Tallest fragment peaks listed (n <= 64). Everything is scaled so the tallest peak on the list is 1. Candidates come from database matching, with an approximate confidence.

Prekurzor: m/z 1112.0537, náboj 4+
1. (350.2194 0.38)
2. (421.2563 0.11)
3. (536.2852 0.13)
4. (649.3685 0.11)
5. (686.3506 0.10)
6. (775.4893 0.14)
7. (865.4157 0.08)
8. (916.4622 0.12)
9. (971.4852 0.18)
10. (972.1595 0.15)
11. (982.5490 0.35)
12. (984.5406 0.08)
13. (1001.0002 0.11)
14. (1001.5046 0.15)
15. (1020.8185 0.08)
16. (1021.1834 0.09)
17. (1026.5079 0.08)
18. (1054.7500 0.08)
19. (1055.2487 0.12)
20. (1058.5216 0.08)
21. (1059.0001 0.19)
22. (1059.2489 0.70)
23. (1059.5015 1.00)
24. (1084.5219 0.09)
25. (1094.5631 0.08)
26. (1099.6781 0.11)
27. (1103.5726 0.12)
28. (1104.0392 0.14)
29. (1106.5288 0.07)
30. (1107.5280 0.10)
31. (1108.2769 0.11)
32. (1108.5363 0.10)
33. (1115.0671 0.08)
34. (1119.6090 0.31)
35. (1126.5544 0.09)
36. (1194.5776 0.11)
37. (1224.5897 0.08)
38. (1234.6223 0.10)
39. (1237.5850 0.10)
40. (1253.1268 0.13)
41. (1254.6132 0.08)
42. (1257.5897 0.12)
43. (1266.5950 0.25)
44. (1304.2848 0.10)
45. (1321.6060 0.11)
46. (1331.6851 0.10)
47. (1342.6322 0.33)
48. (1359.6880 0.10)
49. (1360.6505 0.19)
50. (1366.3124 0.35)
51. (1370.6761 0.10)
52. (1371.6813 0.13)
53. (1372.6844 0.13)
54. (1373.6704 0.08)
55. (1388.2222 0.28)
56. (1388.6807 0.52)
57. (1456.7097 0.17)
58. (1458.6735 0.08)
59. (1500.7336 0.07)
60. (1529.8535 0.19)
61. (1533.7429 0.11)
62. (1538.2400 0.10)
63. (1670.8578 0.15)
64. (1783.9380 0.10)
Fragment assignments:
- b3, 350.2194
- b4, 421.2563
- b5, 536.2852
- b6, 649.3685
- y11^2, 686.3506
- y26^3, 971.4852
- y8, 982.5490
- y17^2, 1001.0002
- y17^2 M+1, 1001.5046
- y18^2, 1058.5216
- y19-NH3^2, 1106.5288
- b10-H2O, 1108.5363
- y19^2, 1115.0671
- y9, 1119.6090
- b10, 1126.5544
- y10, 1234.6223
- y21^2, 1253.1268
- b11, 1257.5897
- y24^2, 1359.6880
- b12, 1370.6761
- y11, 1371.6813
- y11 M+1, 1372.6844
- y26^2, 1456.7097
- y12, 1500.7336
- b13, 1533.7429
- y27^2, 1538.2400
Ranking: {"LVHADLSEFNMLYHGGGVYIIDVSQSVEHDHPHALEFLR": 0.99}
Mods: none; Precursor error: +3.6 ppm; Matched intensity: 35%; Bonds covered: 18 of 38; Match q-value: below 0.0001; Source protein: Serine/threonine-protein kinase RIO1 (RIOK1, Q9BRS2); Position in protein: 320-358; Protein's organism: Homo sapiens; Observed mass: 4444.186 Da; Order taken from the database: L1-H3, S7-N10, H14-G15, G16-V18, Y19-I20, V23-V27, P32-R39

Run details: The sample comes from Homo sapiens. Experimental condition: material: anti-Flag immunoprecipitate from whole-cell lysate; extract: Flag affinity pull-down, SDS-PAGE gel bands. Protease for the digest: trypsin. MS instrument: Q Exactive HF | fragmentation: HCD.